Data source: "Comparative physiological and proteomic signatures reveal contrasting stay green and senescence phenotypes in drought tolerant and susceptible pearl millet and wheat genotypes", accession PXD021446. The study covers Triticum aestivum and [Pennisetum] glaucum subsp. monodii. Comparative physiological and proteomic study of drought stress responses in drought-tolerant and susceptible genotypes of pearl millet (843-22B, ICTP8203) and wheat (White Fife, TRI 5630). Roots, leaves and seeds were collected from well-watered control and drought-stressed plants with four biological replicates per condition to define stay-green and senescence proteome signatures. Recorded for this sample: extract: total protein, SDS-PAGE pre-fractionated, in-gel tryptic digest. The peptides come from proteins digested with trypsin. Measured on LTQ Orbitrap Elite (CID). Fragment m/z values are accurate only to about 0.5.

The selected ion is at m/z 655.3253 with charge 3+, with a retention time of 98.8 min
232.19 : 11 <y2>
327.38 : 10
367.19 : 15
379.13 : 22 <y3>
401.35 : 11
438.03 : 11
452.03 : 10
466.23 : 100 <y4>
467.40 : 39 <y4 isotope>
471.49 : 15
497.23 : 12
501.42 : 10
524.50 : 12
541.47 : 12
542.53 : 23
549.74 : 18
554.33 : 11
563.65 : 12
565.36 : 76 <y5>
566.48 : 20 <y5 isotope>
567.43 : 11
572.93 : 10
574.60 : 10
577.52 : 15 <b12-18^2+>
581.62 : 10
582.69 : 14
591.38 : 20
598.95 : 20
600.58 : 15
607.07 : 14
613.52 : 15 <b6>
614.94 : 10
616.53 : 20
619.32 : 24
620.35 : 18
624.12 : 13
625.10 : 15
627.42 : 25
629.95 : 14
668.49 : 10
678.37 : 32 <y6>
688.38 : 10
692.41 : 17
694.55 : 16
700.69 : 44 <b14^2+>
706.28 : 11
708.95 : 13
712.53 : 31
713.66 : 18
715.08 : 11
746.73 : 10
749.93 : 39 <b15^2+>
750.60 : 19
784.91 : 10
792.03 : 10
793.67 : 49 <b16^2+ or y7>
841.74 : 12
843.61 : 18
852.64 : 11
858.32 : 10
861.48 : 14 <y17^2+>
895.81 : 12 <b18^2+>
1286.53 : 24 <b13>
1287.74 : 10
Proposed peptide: ELGLEAVESGDADLVSFGR, almost certain
PTMs: none; Formula: C84H134N22O32; Calculated monoisotopic mass: 1962.9535 Da; Intensity explained: 42%; Bonds covered: 8 of 18; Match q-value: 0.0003; Residues the ladder does not order: E1-L2, G3-A6, V7-D13